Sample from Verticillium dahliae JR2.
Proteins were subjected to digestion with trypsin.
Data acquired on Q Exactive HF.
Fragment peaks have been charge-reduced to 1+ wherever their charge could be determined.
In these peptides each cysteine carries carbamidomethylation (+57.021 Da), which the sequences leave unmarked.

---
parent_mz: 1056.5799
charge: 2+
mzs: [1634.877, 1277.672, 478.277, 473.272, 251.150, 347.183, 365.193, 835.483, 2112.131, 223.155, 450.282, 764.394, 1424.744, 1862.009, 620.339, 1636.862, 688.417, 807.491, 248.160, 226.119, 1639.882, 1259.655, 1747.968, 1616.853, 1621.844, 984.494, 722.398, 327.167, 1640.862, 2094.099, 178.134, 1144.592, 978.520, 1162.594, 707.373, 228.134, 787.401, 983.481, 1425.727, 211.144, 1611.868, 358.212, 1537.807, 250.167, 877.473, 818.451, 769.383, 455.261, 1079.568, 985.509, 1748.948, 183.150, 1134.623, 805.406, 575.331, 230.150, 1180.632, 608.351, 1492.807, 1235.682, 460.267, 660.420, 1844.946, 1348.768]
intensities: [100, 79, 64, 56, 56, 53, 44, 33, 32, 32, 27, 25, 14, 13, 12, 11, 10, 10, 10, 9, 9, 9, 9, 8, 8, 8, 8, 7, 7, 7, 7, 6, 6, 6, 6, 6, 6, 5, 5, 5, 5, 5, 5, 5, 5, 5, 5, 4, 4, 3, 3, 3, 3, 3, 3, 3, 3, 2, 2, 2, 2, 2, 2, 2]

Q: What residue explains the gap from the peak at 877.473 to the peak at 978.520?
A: Gap: 101.047 | Match: threonine (T) | Residue mass: 101.048

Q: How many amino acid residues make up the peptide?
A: 19 residues.

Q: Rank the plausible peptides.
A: HLNLPLFPTTTIGSFPQTK
How sure: 99%
Could also be: none

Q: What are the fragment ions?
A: int. LP-CO 183.150, int. LP 211.144, a2 223.155, int. PQ 226.119, int. LN 228.134, y2-H2O 230.150, y2 248.160, b2 251.150, int. PQT 327.167, b3-H2O 347.183, y3-H2O 358.212, b3 365.193, a4 450.282, y4-H2O 455.261, b4-H2O 460.267, y4 473.272, b4 478.277, b5 575.331, y5 620.339, a6 660.420, b6 688.417, y6 707.373, y7 764.394, a7 807.491, b7-NH3 818.451, b7 835.483, y8 877.473, y9 978.520, y10 1079.568, b10 1134.623, y11 1180.632, b11 1235.682, y12-H2O 1259.655, y12 1277.672, b12 1348.768, y13 1424.744, b14 1492.807, y14 1537.807, y15-H2O 1616.853, y15 1634.877, b15 1639.882, y16 1747.968, y17 1862.009